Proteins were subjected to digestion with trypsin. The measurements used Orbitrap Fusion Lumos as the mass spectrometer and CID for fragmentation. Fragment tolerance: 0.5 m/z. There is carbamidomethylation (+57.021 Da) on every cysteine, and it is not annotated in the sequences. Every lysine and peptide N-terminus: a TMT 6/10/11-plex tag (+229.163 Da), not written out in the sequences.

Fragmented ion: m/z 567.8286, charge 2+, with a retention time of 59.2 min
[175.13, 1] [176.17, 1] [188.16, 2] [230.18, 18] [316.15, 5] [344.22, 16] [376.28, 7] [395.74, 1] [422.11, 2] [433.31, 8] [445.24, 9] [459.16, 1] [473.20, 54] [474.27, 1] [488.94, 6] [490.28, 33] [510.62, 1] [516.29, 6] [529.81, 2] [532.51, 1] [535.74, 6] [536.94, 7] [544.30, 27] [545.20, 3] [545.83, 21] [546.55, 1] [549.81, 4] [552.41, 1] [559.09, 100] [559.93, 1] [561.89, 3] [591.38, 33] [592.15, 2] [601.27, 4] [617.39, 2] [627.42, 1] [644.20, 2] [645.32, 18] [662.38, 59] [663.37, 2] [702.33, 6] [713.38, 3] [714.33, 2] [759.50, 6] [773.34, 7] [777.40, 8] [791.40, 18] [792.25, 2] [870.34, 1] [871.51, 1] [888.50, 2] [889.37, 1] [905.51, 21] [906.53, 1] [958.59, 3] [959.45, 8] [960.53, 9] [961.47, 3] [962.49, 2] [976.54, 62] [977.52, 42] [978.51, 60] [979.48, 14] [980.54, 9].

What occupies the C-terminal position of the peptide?
Lysine, i.e. K.

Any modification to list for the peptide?
Negative.

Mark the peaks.
376.28 = y1, 433.31 = y2, 490.28 = y3, 591.38 = y4, 662.38 = y5, 791.40 = y6, 344.22 = b1, 473.20 = b2, 544.30 = b3, 645.32 = b4, 702.33 = b5, 759.50 = b6, 773.34 = y6-18, 316.15 = a1, 445.24 = a2, 516.29 = a3, 617.39 = a4, 559.09 = parent-18^2, 474.27 = b2 13C, 545.20 = b3 13C, 663.37 = y5 13C, 792.25 = y6 13C

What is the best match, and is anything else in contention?
NEATGGK
Assignment confidence: near certain